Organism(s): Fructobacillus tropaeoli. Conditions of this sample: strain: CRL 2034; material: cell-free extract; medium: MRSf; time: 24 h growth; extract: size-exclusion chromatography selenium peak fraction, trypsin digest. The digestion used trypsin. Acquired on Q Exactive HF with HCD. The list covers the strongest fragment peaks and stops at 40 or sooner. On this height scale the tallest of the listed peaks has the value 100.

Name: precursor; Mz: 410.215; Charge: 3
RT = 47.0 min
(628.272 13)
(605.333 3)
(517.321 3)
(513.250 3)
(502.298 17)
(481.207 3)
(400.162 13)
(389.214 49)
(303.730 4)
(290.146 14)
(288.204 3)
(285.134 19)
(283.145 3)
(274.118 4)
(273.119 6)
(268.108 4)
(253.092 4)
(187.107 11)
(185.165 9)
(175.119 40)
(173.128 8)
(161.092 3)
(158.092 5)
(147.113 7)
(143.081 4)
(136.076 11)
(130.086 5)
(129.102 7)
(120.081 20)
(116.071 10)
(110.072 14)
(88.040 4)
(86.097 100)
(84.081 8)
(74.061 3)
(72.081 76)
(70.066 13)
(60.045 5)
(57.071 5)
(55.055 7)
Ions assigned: 72.081 imm. V; 86.097 imm. L/I; 88.040 imm. D; 110.072 imm. H; 120.081 imm. F; 158.092 y1-NH3+; 175.119 y1+; 253.092 int. HD; 273.119 y2-NH3+; 285.134 b2+; 290.146 y2+; 389.214 y3+; 400.162 b3+; 481.207 int. HDID; 502.298 y4+; 513.250 b4+; 628.272 b5+
Top candidate: FHDIDVLVDR (99%)
Bond coverage: 8 of 9
Source protein: UvrABC system protein A (uvrA, A0ABN9YX64)
Residues: 201-210
Measured neutral mass: 1227.623 Da